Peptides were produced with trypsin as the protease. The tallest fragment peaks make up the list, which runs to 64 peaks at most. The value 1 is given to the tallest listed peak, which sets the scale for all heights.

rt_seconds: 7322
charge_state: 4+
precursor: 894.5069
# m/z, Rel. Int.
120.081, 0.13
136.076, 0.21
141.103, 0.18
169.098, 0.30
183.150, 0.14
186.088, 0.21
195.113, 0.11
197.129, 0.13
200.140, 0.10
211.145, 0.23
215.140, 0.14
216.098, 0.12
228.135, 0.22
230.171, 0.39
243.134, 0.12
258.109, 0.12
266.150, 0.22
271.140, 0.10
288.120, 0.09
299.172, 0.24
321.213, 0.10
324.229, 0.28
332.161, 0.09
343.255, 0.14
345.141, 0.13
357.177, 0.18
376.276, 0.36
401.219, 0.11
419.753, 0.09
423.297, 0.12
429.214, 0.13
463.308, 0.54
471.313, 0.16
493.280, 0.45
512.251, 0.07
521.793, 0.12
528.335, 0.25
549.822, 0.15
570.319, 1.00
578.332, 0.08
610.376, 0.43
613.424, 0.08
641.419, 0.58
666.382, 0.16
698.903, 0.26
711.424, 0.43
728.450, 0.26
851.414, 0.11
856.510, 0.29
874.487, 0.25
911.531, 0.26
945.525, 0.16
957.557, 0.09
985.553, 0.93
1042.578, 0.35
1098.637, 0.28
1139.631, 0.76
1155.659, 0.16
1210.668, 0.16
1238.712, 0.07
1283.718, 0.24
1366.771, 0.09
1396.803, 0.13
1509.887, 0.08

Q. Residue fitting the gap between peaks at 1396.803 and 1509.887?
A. The gap comes to 113.084. The residue that fits is leucine or isoleucine (L/I), residue mass 113.084.

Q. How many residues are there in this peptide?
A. Number of residues: 29.

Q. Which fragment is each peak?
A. 376.276 (y1), 463.308 (y2), 610.376 (y3), 711.424 (y4), 874.487 (y5), 945.525 (y6), 1042.578 (y7), 521.793 (y7(2+)), 1139.631 (y8), 570.319 (y8(2+)), 1210.668 (y9), 343.255 (b1), 471.313 (b2), 528.335 (b3), 641.419 (b4), 728.450 (b5), 856.510 (b6), 985.553 (b7), 1098.637 (b8), 1155.659 (b9), 1283.718 (b10), 1396.803 (b11), 1509.887 (b12), 613.424 (a4), 957.557 (a7), 141.103 (internal AP-CO), 169.098 (internal AP), 186.088 (internal QG), 195.113 (internal PP), 197.129 (internal LT-H2O), 200.140 (internal NL-CO), 215.140 (internal LT), 216.098 (internal SQ), 228.135 (internal NL), 243.134 (internal EI), 258.109 (internal QE), 266.150 (internal APP), 271.140 (internal GVN), 288.120 (internal TEG), 299.172 (internal QGL), 332.161 (internal PAY), 345.141 (internal SQE), 357.177 (internal NLE), 429.214 (internal PPAY), 120.081 (Imm-F), 136.076 (Imm-Y), 230.171 (intact tag)

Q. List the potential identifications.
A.
* [+229.1629]-IQGLSQEIGQLLTEGVNLEIAPPAYTFSK[+229.1629] - 99%

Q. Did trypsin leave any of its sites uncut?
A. Missed sites: 0.

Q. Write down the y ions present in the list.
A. y1, y2, y3, y4, y5, y6, y7, y8 and y9.

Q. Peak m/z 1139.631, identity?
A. For m/z 1139.631, the assignment is y8: the last 8 residues (PPAYTFSK), charge 1+.

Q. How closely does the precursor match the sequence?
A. We calculate m/z 894.4998, so the error is +8.0 ppm.